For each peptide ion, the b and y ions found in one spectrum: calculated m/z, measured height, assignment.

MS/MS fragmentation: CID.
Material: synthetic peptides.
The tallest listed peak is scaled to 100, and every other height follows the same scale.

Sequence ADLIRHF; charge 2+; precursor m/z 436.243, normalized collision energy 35
166.086 12 y1
187.071 4 b2
285.174 2 b5++
286.669 2 y4++
300.155 12 b3
303.145 6 y2
343.211 100 y5++
353.703 21 b6++
400.724 22 y6++
413.239 15 b4
459.246 25 y3
569.341 10 b5
572.330 30 y4
685.414 13 y5
706.399 19 b6
800.441 2 y6

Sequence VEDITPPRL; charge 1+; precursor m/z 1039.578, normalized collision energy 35
385.256 1 y3
482.309 15 y4
558.277 1 b5
583.356 21 y5
696.440 100 y6
811.467 55 y7
908.484 11 b8

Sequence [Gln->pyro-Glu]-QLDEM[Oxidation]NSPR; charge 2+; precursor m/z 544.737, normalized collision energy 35
175.119 10 y1
225.123 5 b2
237.127 1 y4++
272.172 91 y2
310.645 1 y5++
340.150 7 b3
359.204 47 y3
375.166 12 y6++
432.679 48 y7++
469.193 17 b4
473.247 55 y4
616.228 38 b5
620.282 33 y5
730.271 31 b6
749.325 6 y6
817.303 100 b7
864.352 1 y7
914.356 4 b8